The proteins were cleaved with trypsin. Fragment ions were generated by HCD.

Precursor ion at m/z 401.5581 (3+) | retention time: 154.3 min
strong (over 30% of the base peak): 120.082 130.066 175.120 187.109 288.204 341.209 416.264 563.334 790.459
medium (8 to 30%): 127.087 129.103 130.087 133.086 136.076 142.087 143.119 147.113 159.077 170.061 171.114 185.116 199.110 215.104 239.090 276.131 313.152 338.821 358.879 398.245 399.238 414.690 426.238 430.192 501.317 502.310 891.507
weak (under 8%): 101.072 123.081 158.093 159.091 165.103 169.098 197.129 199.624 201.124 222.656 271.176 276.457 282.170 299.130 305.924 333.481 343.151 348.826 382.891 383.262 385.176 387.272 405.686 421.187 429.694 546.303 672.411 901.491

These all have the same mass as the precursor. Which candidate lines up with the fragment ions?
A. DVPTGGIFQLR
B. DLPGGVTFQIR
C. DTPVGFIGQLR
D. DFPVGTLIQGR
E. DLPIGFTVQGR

Best fit: A

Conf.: 99%
Fragment matches: 101.072 [immonium Q], 120.082 [immonium F], 143.119 [int. GI-CO], 158.093 [y1-NH3], 159.077 [int. TG], 171.114 [int. GI], 175.120 [y1], 187.109 [a2], 197.129 [int. VP], 199.110 [int. PT], 215.104 [b2], 271.176 [y2-NH3], 282.170 [y4 2+], 288.204 [y2], 313.152 [int. PTGG], 399.238 [y3-NH3], 416.264 [y3], 426.238 [int. PTGGI], 546.303 [y4-NH3], 563.334 [y4], 790.459 [y7], 891.507 [y8]